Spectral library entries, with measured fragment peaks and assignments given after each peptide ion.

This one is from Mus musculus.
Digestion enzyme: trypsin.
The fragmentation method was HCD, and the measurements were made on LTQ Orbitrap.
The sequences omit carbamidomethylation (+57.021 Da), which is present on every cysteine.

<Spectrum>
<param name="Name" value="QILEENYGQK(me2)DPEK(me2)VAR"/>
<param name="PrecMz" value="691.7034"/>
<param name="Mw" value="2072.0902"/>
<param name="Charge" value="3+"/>
<Mz>129.066 136.075 142.127 169.133 175.119 196.145 197.129 214.155 215.139 224.139 225.123 242.151 243.134 244.092 246.156 259.092 337.224 338.208 345.226 355.230 364.227 383.228 400.219 457.241 466.266 482.299 499.804 501.350 553.334 563.831 571.356 592.346 620.304 621.294 667.415 673.876 674.369 685.701 710.432 722.384 727.446 730.897 734.349 786.416 786.901 795.419 829.929 842.476 845.381 846.370 850.935 859.942 863.387 886.471 907.972 916.480 974.423 992.432 998.600 1088.482 1105.515 1183.676 1329.626 1346.744</Mz>
<y>0.112 0.042 0.041 0.047 0.145 0.346 0.231 0.348 0.052 0.133 0.033 0.063 0.082 0.032 0.030 0.030 0.034 0.035 0.046 0.034 0.431 0.048 0.031 0.062 0.032 0.031 0.036 0.175 0.043 0.032 0.053 0.108 0.071 0.029 0.068 0.128 0.052 0.068 0.058 0.052 1.000 0.158 0.099 0.061 0.076 0.154 0.034 0.079 0.029 0.041 0.084 0.208 0.109 0.029 0.058 0.279 0.056 0.140 0.036 0.034 0.215 0.078 0.042 0.035</y>
<ion>"" "imm Y" "" "" "y1" "" "" "a2" "internal LE-CO" "b2-H2O" "b2-NH3" "b2" "internal LE" "internal EN" "y2" "internal EE" "b3-H2O" "b3-NH3" "y3" "" "y6^2" "internal PEK(me2)" "internal QK(me2)D" "internal GQK(me2)D" "b4-H2O" "internal PEK(me2)V" "y8^2" "y4" "internal PEK(me2)VA" "y9^2" "" "y10^2" "" "" "" "y11^2" "" "prec-H2O^3" "" "y12-NH3^2" "y6" "y12^2" "" "y13-H2O^2" "y13-NH3^2" "y13^2" "" "y7" "" "" "y14-H2O^2" "y14^2" "" "" "y15-NH3^2" "y15^2" "" "" "y8" "" "" "y10" "b11-NH3" "y11"</ion>
</Spectrum>
ID confidence: 0.90

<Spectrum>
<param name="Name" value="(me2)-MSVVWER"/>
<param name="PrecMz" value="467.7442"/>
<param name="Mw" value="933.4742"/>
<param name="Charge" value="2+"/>
<Mz>118.153 132.084 132.095 136.076 151.095 157.108 158.093 159.092 168.132 168.148 168.157 169.096 175.119 185.092 187.108 233.164 235.145 247.111 261.162 269.125 274.120 286.151 286.177 287.135 299.150 302.117 304.162 316.128 326.131 327.145 332.197 332.253 339.759 344.172 346.251 354.765 361.198 378.163 396.283 410.281 411.270 428.789 431.802 432.278 456.188 458.792 459.197 459.269 472.257 473.214 490.241 531.340 572.285 574.297 589.310 600.384 671.350 688.381 691.497 738.357 750.387 775.411 821.525 830.478</Mz>
<y>0.025 0.573 0.016 0.045 0.015 0.014 0.037 0.075 1.000 0.021 0.016 0.014 0.206 0.020 0.036 0.019 0.021 0.014 0.017 0.016 0.026 0.016 0.025 0.029 0.016 0.018 0.013 0.024 0.019 0.022 0.018 0.060 0.015 0.046 0.098 0.051 0.417 0.023 0.121 0.072 0.016 0.030 0.042 0.019 0.029 0.013 0.015 0.053 0.013 0.063 0.031 0.014 0.015 0.014 0.029 0.017 0.025 0.033 0.015 0.154 0.031 0.640 0.013 0.014</y>
<ion>"" "a1" "" "" "" "y1-H2O" "y1-NH3" "imm W" "" "" "" "" "y1" "" "" "" "" "b2" "" "" "" "y2-H2O" "internal SVV" "y2-NH3" "" "" "y2" "" "" "" "" "" "" "" "" "" "" "" "" "" "" "" "" "" "" "" "" "" "internal SVVW" "y3-NH3" "y3" "" "y4-NH3" "" "y4" "" "y5-NH3" "y5" "" "" "" "y6" "" ""</ion>
</Spectrum>
ID confidence: 0.90

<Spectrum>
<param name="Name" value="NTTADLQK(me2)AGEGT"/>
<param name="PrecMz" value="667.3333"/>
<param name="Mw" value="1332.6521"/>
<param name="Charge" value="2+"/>
<Mz>120.065 143.081 145.097 148.096 159.076 171.077 173.091 177.087 185.092 187.071 188.103 198.087 199.072 216.098 237.097 240.096 255.106 268.165 270.107 271.140 281.125 282.106 288.118 299.135 345.140 353.145 359.029 370.172 398.277 414.233 513.308 526.334 542.292 556.345 572.302 584.341 590.315 627.380 641.364 655.376 657.393 685.386 700.360 701.348 712.401 718.376 742.408 756.424 770.401 813.449 827.424 831.456 841.445 884.480 898.463 900.475 914.496 928.473 942.496 946.484 999.515 1017.522 1100.566 1118.569</Mz>
<y>0.099 0.428 0.192 0.212 0.373 0.437 0.134 0.157 0.200 0.184 0.911 0.273 0.219 1.000 0.120 0.100 0.092 0.182 0.266 0.090 0.284 0.166 0.282 0.467 0.140 0.108 0.173 0.115 0.153 0.135 0.250 0.094 0.130 0.161 0.105 0.555 0.867 0.122 0.168 0.416 0.124 0.415 0.271 0.406 0.250 0.484 0.116 0.281 0.306 0.276 0.151 0.954 0.359 0.103 0.193 0.164 0.114 0.114 0.292 0.989 0.203 0.941 0.122 0.719</y>
<ion>"y1" "" "internal TA-CO" "" "y2-H2O" "" "internal TA" "y2" "" "internal AD" "a2" "b2-H2O" "b2-NH3" "b2" "" "" "" "" "" "" "" "" "y3-H2O" "b3-H2O" "y4-H2O" "" "" "b4-H2O" "internal LQK(me2)" "internal K(me2)AGE" "" "" "" "" "y6-H2O" "" "y6" "" "" "" "" "" "y7-H2O" "y7-NH3" "" "y7" "" "" "" "y8-H2O" "" "y8" "" "" "" "b8" "" "y9-H2O" "" "y9" "y10-H2O" "y10" "y11-H2O" "y11"</ion>
</Spectrum>
ID confidence: 0.90